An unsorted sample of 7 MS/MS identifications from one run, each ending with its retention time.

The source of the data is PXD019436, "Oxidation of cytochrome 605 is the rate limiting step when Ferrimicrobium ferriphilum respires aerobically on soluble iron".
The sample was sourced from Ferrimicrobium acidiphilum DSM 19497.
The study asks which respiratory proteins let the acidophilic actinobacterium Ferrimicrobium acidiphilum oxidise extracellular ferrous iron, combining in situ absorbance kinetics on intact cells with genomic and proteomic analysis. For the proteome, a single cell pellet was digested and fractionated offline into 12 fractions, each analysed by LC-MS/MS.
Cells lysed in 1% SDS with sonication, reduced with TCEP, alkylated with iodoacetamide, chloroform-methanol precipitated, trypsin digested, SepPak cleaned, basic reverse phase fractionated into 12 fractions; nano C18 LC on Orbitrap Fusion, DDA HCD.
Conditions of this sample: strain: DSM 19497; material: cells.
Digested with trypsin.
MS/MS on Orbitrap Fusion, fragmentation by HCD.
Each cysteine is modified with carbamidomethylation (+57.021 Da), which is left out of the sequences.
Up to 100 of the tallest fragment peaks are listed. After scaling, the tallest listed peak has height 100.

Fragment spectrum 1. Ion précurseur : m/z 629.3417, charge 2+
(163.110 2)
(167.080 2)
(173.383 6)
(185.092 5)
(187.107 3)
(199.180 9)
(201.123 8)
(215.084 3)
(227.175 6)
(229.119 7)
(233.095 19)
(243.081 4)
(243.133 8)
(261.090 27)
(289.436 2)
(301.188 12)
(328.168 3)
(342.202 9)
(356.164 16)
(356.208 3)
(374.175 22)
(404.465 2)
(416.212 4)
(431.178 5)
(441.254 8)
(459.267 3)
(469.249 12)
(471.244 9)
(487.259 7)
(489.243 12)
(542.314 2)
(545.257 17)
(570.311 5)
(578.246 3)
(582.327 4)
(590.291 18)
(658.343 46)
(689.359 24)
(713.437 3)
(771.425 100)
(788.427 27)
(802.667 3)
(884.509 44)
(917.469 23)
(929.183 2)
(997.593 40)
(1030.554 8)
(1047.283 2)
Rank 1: EMLILLQ[+0.9840]DGPK - 99%
Identified fragments: 199.180 is int LI-CO; 227.175 is int LI; 233.095 is a2; 243.081 is b2-H2O; 243.133 is int LQ[+0.9840]; 261.090 is b2; 301.188 is y3; 356.164 is b3-H2O; 374.175 is b3; 416.212 is y4; 459.267 is a4; 469.249 is b4-H2O; 471.244 is int LLQ[+0.9840]D; 487.259 is b4; 545.257 is y5; 582.327 is b5-H2O; 658.343 is y6; 771.425 is y7; 884.509 is y8; 997.593 is y9
Recorded at 37.3 min

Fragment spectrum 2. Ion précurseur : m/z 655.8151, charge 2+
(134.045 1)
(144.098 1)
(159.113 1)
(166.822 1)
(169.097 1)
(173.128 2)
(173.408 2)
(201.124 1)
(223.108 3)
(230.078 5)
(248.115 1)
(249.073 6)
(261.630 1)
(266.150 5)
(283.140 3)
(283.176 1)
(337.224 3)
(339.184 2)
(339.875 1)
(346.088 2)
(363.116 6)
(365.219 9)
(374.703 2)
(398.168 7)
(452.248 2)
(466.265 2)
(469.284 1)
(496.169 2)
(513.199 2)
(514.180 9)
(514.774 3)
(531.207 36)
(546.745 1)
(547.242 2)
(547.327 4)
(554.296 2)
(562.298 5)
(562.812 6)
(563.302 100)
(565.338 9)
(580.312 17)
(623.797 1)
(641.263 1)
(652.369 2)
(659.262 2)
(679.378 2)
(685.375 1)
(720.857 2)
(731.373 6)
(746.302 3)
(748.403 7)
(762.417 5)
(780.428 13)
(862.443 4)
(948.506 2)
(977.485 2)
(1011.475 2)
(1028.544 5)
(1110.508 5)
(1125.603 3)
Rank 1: VTPPAVSQPANDD - 99%
Identified fragments: 134.045 is y1; 173.128 is a2; 201.124 is b2; 249.073 is y2; 266.150 is int PPA; 283.140 is int PAN; 346.088 is y3-NH3; 363.116 is y3; 365.219 is int PPAV; 398.168 is int PAND; 466.265 is b5; 513.199 is y5-H2O; 514.180 is y5-NH3; 531.207 is y5; 547.327 is b6-H2O; 565.338 is b6; 580.312 is int PPAVSQ; 652.369 is b7; 659.262 is y6; 746.302 is y7; 762.417 is b8-H2O; 780.428 is b8; 1110.508 is y11
Recorded at 24.3 min

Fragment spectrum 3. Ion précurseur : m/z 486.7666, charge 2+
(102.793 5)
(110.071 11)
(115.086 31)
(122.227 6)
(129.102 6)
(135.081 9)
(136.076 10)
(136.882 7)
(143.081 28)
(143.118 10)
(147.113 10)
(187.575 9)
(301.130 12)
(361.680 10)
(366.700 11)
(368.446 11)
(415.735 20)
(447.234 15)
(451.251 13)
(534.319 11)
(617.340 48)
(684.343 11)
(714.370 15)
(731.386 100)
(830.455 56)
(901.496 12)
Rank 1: AAVNGLHYK - 99%
Identified fragments: 110.071 is imm(H); 115.086 is a2; 129.102 is y1-H2O; 136.076 is imm(Y); 143.081 is b2; 147.113 is y1; 301.130 is int HY; 415.735 is y7++; 447.234 is y3; 451.251 is y8++; 617.340 is y5; 714.370 is y6-NH3; 731.386 is y6; 830.455 is y7; 901.496 is y8
Recorded at 23.0 min

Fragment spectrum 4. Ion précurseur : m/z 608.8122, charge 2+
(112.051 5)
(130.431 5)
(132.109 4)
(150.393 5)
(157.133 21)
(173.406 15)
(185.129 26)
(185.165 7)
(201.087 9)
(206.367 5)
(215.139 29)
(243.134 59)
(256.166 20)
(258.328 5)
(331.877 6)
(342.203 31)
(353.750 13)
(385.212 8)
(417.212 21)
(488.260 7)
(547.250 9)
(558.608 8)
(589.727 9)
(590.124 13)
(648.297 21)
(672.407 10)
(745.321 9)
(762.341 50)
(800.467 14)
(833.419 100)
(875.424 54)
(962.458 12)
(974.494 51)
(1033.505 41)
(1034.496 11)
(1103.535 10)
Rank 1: IEVLNTDAEGR - 99%
Identified fragments: 201.087 is int AE; 215.139 is a2; 243.134 is b2; 342.203 is b3; 547.250 is y5; 648.297 is y6; 762.341 is y7; 875.424 is y8; 974.494 is y9; 1103.535 is y10
Recorded at 26.1 min

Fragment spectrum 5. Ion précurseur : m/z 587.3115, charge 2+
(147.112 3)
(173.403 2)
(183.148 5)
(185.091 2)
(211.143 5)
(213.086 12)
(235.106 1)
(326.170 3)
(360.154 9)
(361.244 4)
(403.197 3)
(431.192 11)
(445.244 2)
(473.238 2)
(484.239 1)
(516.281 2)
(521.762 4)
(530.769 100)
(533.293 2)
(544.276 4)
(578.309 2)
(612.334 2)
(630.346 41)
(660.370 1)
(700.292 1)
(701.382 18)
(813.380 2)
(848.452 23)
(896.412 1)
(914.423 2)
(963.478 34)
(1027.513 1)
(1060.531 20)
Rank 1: IPDFAPGDTLK - 99%
Identified fragments: 147.112 is y1; 183.148 is a2; 185.091 is int PD-CO; 211.143 is b2; 213.086 is int PD; 326.170 is b3; 360.154 is int PDF; 361.244 is y3; 431.192 is int PDFA; 445.244 is a4; 473.238 is b4; 484.239 is int PGDTL; 516.281 is a5; 521.762 is y10-H2O++; 530.769 is y10++; 533.293 is y5; 544.276 is b5; 578.309 is prec-H2O++; 612.334 is y6-H2O; 630.346 is y6; 701.382 is y7; 813.380 is b8; 848.452 is y8; 896.412 is b9-H2O; 914.423 is b9; 963.478 is y9; 1027.513 is b10; 1060.531 is y10
Recorded at 31.2 min

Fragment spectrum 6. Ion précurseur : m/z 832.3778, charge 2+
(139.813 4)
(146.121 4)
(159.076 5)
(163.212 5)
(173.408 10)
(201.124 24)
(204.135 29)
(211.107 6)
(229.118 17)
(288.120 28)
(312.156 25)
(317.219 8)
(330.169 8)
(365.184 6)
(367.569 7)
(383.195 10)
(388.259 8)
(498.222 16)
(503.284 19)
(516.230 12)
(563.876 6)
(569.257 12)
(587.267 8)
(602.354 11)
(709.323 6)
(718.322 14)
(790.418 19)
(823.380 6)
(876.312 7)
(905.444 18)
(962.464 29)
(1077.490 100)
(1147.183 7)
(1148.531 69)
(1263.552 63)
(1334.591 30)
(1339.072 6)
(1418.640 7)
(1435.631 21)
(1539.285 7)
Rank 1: EVTADAN[+0.9840]GN[+0.9840]GMVDAIGK - 99%
Identified fragments: 201.124 is a2; 204.135 is y2; 211.107 is b2-H2O; 229.118 is b2; 288.120 is int TAD; 312.156 is b3-H2O; 317.219 is y3; 330.169 is b3; 383.195 is b4-H2O; 388.259 is y4; 498.222 is b5-H2O; 503.284 is y5; 516.230 is b5; 569.257 is b6-H2O; 587.267 is b6; 602.354 is y6; 709.323 is y15-H2O++; 718.322 is y15++; 790.418 is y8; 823.380 is prec-H2O++; 905.444 is y9; 962.464 is y10; 1077.490 is y11; 1148.531 is y12; 1263.552 is y13; 1334.591 is y14; 1435.631 is y15
Recorded at 31.1 min

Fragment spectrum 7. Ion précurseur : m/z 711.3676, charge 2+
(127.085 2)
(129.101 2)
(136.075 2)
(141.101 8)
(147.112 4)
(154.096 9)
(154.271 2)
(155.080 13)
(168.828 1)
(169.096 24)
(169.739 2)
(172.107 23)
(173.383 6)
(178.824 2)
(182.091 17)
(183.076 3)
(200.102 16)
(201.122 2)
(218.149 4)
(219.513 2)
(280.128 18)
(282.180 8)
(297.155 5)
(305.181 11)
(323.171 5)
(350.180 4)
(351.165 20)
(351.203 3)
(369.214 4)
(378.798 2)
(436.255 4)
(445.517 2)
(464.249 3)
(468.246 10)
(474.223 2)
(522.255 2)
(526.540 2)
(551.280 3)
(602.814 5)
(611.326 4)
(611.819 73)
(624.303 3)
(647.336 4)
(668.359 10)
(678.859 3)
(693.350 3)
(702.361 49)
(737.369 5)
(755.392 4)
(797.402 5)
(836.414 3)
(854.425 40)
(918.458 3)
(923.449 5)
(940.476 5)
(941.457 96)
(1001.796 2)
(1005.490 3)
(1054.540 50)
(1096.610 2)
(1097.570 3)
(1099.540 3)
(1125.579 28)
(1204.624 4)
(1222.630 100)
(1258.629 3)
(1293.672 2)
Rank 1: QAPALSGQ[+0.9840]SLYSAK - 99%
Identified fragments: 129.101 is y1-H2O; 136.075 is imm(Y); 141.101 is int AP-CO; 147.112 is y1; 169.096 is int AP; 172.107 is a2; 182.091 is b2-H2O; 183.076 is b2-NH3; 200.102 is b2; 201.122 is y2-NH3; 218.149 is y2; 280.128 is b3-NH3; 282.180 is int PAL; 297.155 is b3; 305.181 is y3; 350.180 is b4-H2O; 351.165 is b4-NH3; 369.214 is int PALS; 464.249 is b5-NH3; 468.246 is y4; 551.280 is b6-NH3; 602.814 is y12-H2O++; 611.819 is y12++; 647.336 is y13++; 668.359 is y6; 702.361 is prec-H2O++; 797.402 is y7; 836.414 is y8-H2O; 854.425 is y8; 923.449 is y9-H2O; 941.457 is y9; 1054.540 is y10; 1099.540 is b11-H2O; 1125.579 is y11; 1204.624 is y12-H2O; 1222.630 is y12; 1293.672 is y13
Recorded at 27.3 min